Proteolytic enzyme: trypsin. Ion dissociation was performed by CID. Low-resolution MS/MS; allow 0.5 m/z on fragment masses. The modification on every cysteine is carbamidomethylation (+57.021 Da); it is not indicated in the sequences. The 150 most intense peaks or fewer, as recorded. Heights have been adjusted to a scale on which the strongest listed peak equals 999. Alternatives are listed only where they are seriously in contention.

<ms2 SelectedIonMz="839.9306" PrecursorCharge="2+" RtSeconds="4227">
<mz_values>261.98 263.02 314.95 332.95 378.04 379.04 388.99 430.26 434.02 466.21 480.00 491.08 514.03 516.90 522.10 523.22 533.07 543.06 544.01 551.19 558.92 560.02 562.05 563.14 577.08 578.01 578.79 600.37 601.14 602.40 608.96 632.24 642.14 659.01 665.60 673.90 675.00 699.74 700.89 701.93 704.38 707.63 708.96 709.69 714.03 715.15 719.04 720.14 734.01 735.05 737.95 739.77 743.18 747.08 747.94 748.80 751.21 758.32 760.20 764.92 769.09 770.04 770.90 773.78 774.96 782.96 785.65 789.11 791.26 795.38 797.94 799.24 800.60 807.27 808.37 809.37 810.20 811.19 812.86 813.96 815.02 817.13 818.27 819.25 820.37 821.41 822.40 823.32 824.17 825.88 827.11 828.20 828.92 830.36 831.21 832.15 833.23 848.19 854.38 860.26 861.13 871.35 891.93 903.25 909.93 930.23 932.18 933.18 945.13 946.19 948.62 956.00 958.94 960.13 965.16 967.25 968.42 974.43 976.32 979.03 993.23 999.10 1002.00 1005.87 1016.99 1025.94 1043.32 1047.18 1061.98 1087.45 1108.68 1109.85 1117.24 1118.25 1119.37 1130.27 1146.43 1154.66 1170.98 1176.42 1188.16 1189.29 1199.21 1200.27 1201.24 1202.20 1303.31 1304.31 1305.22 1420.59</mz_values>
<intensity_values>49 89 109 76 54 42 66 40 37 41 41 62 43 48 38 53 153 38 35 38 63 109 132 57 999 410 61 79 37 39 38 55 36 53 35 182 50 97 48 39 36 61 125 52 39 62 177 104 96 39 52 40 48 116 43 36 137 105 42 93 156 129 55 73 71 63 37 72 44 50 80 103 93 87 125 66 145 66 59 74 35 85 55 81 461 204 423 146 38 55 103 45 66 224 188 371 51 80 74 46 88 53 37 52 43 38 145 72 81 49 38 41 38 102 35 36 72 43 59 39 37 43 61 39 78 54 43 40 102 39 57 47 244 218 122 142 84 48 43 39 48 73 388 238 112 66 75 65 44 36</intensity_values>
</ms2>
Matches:
#1 FDIDAN[Deamidated]GILSVTAVDK [0.95]
Chemical formula: C74H119N17O27 | Bonds covered: 10 of 15 | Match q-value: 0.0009 | Precursor neutral mass: 1677.847 Da | Residues the ladder does not order: F1-D2, N6-G7, T12-V14, D15-K16
Peaks accounted for:
261.98,y2
263.02,b2
491.08,b4
533.07,y5
562.05,b5
563.14,b5 iso1
659.01,b6-18
719.04,y7
720.14,y7 iso1
734.01,b7
735.05,b7 iso1
832.15,y8
833.23,y8 iso1
945.13,y9
946.19,y9 iso1
960.13,b9
1047.18,b10
1117.24,y11
1118.25,y11 iso1
1146.43,b11
1303.31,y13
1304.31,y13 iso1